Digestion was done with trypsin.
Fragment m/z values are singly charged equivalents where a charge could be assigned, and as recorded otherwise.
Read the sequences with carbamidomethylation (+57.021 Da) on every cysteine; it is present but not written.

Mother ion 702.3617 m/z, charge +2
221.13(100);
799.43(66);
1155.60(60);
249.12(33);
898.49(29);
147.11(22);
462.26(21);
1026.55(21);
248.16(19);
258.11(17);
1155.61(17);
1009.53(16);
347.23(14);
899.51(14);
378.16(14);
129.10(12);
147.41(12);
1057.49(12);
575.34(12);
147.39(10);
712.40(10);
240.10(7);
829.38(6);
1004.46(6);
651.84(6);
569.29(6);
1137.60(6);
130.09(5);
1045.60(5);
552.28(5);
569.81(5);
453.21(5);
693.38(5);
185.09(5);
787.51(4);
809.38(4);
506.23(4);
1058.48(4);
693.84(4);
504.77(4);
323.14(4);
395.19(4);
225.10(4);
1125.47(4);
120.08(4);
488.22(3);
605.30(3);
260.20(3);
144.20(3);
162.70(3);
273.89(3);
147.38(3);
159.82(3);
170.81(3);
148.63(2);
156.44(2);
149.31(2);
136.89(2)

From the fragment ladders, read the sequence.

The precursor appears at m/z 702.3617 with charge 2+; its neutral mass is 1402.709 Da.

y series read C-terminus first; origin at water plus a proton (19.018):
y1 147.11: +128.09 = K
y2 248.16: +101.05 = T
y3 347.23: +99.07 = V
y4 462.26: +115.03 = D
y5 575.34: +113.08 = L/I
y6 712.40: +137.06 = H
y7 799.43: +87.03 = S
y8 898.49: +99.06 = V
y9 1026.55: +128.06 = Q
y10 1155.60: +129.05 = E
Subtracting the last y ion from MH+: 248.12 = perhaps F + T (order unknown)

Take a proton (1.007) as the start and read the b series from the N-terminus:
b2 249.12: +248.11 = perhaps F + T (order unknown)
b3 378.16: +129.04 = E
b4 506.23: +128.07 = Q
b5 605.30: +99.07 = V
b7 829.38: +224.08 = perhaps H + S (order unknown)
b9 1057.49: +228.11 = perhaps D + L/I, or E + V, or M + P (order unknown)
End of the b ladder to MH+ - H2O: 328.22 = a stretch of undetermined residues

These steps get as far as <gap 248.11>EQVSHLDVTK, leaving the gaps open. Each L may be isoleucine.

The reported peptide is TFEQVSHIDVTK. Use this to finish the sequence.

248.11: TF, 248.116 by calculation
Calculated mass 1402.709 Da; observed 1402.709 Da.

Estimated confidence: 0.99
Matched peaks:
- 147.11: y1
- 248.16: y2
- 347.23: y3
- 462.26: y4
- 575.34: y5
- 712.40: y6
- 799.43: y7
- 898.49: y8
- 1026.55: y9
- 1155.60: y10
- 651.84: y11^2
- 249.12: b2
- 378.16: b3
- 506.23: b4
- 605.30: b5
- 829.38: b7
- 1057.49: b9
- 129.10: y1-18
- 130.09: y1-17
- 1009.53: y9-17
- 504.77: y9-18^2
- 1137.60: y10-18
- 569.29: y10-18^2
- 488.22: b4-18
- 221.13: a2
- 693.84: precursor-17^2
- 225.10: int. SH
- 240.10: int. EQ-18
- 258.11: int. EQ
- 453.21: int. SHID
- 120.08: imm(F)